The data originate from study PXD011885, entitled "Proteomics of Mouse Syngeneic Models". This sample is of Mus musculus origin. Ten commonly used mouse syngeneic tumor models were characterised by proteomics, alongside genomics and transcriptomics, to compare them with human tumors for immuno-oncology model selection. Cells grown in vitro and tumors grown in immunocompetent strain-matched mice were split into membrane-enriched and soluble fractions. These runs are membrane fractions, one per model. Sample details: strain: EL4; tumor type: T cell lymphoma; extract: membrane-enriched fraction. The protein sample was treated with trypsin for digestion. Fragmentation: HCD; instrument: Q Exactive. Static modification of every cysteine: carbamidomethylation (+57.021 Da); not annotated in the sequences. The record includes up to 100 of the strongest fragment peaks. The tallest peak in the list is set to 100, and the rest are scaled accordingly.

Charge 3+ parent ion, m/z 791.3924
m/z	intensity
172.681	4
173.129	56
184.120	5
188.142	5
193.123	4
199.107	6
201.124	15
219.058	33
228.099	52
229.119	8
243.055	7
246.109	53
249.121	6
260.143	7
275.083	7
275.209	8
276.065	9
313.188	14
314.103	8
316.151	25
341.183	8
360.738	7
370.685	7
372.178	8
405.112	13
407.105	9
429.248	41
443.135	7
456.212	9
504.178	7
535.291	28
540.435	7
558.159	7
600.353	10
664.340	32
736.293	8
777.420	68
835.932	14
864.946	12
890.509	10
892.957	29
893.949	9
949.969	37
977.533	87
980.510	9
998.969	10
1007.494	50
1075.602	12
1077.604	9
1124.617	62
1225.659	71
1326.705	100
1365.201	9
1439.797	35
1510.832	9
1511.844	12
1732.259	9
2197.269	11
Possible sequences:
1. SASLDNGGCALTTFSILEEMKK - 99%
Share of listed intensity explained: 75%; Bonds covered: 16 of 21; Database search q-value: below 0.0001; Protein: Sterol O-acyltransferase 1 (Soat1, Q61263); Protein's organism: Mus musculus; Residues the ladder does not order: S1-S3, E19-M20
Assignments: y2+ = 275.209; y4+ = 535.291; y5+ = 664.340; y6+ = 777.420; y7+ = 890.509; y8+ = 977.533; y9+ = 1124.617; y10+ = 1225.659; y11+ = 1326.705; y12+ = 1439.797; y13+ = 1510.832; y14++ = 835.932; y16++ = 892.957; y17++ = 949.969; y18++ = 1007.494; b3+ = 246.109; y18-NH3++ = 998.969; b3-H2O+ = 228.099; b4-H2O+ = 341.183; b5-H2O+ = 456.212; internal-SL-CO = 173.129; internal-SL = 201.124; internal-LD = 229.119; internal-MK = 260.143; internal-GGC = 275.083; internal-SLD = 316.151; internal-LEE = 372.178; y13+ iso1 = 1511.844